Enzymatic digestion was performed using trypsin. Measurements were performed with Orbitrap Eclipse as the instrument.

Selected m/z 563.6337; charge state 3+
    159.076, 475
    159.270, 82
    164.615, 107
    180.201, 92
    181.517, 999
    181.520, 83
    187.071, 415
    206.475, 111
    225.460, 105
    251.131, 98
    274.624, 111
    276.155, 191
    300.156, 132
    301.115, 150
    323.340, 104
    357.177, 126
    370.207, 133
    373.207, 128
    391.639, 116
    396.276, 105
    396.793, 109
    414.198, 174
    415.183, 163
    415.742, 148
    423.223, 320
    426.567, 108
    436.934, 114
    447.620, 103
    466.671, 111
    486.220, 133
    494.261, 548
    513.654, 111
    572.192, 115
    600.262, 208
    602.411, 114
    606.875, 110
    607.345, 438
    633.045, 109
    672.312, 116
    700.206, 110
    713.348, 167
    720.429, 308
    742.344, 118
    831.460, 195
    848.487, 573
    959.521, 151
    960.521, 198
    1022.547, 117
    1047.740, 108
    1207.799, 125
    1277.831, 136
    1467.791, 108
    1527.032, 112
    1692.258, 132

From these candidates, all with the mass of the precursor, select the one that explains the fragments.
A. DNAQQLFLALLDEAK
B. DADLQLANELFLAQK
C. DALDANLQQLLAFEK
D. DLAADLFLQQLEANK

Option C.

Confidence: confident, 99%
Explained peaks: 159.076 (a2), 187.071 (b2), 276.155 (y2), 300.156 (b3), 301.115 (internal DAN), 370.207 (internal LQQ), 414.198 (internal LDAN), 415.183 (b4), 415.742 (y7-H2O 2+), 423.223 (y3), 486.220 (b5), 494.261 (y4), 600.262 (b6), 607.345 (y5), 713.348 (b7), 720.429 (y6), 831.460 (y7-NH3), 848.487 (y7), 959.521 (y8-NH3)